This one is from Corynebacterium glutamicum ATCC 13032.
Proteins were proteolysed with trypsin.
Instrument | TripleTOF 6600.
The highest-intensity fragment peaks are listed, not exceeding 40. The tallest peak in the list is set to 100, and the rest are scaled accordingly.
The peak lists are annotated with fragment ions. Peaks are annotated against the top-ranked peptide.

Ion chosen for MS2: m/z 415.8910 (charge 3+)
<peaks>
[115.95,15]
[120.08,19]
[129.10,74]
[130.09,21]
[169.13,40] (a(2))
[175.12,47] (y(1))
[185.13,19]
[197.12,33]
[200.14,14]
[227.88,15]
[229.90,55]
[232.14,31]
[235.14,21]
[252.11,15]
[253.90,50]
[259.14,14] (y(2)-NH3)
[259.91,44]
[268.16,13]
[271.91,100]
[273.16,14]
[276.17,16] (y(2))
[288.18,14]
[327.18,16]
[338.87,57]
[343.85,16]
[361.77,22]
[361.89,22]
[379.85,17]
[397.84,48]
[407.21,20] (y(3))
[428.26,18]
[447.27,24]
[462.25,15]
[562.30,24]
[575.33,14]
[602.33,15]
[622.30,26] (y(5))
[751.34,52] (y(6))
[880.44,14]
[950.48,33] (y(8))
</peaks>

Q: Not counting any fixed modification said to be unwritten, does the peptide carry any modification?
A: No, nothing to report.

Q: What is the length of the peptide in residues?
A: 11 residues long.

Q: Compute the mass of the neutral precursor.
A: It is 1244.651 Da, since (m/z − 1.00728) × 3 gives that value.

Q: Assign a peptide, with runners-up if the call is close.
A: VPVAKETNMTR
Confidence: 99%
Close rivals: none

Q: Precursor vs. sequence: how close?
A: Compared with the calculated m/z (415.8922), the error amounts to -2.8 ppm.

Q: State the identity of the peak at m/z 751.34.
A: What appears at m/z 751.34 is y(6), namely the last 6 residues (ETNMTR), charge 1+.

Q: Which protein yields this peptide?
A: rRNA methylases (Cgl2640, Q8NMD8), residues 216 to 226.

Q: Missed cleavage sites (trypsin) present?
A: 1 skipped, after K5.